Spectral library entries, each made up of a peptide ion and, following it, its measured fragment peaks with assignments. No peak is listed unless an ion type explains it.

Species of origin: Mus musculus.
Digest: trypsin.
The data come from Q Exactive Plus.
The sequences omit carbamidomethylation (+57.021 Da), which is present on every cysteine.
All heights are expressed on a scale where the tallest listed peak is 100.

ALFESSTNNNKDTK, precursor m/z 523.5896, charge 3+
<pre>
120.081 100 immonium F
129.102 34 y1-H2O
130.086 13 y1-NH3
147.113 27 y1
157.133 99 a2
171.076 5 internal ST-H2O
185.128 30 b2
189.087 5 internal ST
230.149 8 y2-H2O
248.160 55 y2
249.123 47 internal FE-CO
277.118 28 internal FE
363.187 6 y3
364.150 6 internal FES
467.731 5 y8++
511.248 7 y9++
554.764 28 y10++
610.277 9 y11-H2O++
619.288 11 y11++
692.819 11 y12++
693.324 11 y12++ iso1
719.370 9 y6
816.384 7 y7-NH3
833.410 13 y7
934.466 15 y8
1021.490 8 y9
1091.495 5 y10-NH3
1108.519 21 y10
</pre>
Certainty: 99%